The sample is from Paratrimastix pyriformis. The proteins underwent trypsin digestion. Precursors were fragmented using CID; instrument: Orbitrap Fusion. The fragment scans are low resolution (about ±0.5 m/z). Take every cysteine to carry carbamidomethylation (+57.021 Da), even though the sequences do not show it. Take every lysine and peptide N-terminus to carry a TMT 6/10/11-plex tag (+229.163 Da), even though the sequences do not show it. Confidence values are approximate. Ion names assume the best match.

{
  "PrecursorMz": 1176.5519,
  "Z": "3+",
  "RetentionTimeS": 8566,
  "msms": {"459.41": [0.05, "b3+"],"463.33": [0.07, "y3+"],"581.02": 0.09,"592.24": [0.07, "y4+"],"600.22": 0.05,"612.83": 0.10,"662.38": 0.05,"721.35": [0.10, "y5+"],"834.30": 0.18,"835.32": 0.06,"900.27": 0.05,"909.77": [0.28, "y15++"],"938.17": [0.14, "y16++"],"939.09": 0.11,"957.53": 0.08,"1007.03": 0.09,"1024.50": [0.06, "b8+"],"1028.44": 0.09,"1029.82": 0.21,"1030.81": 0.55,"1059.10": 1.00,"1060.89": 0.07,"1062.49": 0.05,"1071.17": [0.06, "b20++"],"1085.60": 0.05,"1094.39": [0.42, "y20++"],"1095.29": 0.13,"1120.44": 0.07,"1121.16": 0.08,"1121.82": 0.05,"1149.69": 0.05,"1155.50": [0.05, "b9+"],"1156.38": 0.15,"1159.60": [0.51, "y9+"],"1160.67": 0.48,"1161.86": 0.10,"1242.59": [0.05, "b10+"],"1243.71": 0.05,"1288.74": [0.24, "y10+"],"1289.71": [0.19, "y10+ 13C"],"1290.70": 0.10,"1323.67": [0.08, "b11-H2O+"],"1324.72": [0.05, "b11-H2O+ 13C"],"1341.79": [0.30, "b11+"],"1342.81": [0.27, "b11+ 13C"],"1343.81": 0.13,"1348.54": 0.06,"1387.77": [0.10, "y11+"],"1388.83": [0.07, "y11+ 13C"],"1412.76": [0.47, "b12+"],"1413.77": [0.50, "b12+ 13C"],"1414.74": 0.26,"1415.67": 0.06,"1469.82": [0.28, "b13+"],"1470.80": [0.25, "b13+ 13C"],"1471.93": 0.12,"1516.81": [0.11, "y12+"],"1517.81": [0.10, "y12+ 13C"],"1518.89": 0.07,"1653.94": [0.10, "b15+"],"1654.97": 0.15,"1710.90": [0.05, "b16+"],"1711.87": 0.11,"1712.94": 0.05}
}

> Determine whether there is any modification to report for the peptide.
Modified: yes (oxidation on M5).

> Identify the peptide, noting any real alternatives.
SAAVM(+15.99)GFDMSVAGPSGPGFEVEPEVLEECQR
Chance of being right: 90%
Also possible: SAAVMGFDM(+15.99)SVAGPSGPGFEVEPEVLEECQR, 10%

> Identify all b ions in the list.
b3, b8, b9, b10, b11, b12, b13, b15, b16 and b20.